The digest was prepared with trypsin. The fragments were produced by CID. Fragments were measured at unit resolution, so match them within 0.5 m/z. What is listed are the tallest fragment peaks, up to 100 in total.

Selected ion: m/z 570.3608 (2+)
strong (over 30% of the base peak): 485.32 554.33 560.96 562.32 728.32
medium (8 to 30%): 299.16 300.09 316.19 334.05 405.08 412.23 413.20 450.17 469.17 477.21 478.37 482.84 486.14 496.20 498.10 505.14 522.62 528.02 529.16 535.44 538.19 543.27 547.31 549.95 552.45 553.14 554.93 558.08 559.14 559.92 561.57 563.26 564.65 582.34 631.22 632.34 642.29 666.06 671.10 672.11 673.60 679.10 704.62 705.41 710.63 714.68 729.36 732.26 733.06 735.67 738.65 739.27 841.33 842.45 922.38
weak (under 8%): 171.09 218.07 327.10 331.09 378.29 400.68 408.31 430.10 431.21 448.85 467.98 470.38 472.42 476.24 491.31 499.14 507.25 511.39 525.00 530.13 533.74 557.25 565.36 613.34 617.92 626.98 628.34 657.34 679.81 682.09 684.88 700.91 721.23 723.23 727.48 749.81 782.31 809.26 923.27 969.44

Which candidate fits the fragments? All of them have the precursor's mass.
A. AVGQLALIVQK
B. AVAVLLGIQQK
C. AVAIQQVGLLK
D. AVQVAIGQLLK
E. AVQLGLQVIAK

It is E, AVQLGLQVIAK. Ion types: b and y; matched: 5 for A, 5 for B, 9 for C, 9 for D and 17 for E.

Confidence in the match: secure, 99%
Peaks accounted for: {"b2+": 171.09, "y2+": 218.07, "b3+": 299.16, "y3+": 331.09, "b4+": 412.23, "y4+": 430.10, "b5+": 469.17, "y9++": 485.32, "y5+": 558.08, "parent-H2O++": 560.96, "parent-NH3++": 562.32, "b6-NH3+": 565.36, "b6+": 582.34, "y7+": 728.32, "b8+": 809.26, "y8+": 841.33, "b9+": 922.38, "b9+ isotope": 923.27, "y9+": 969.44}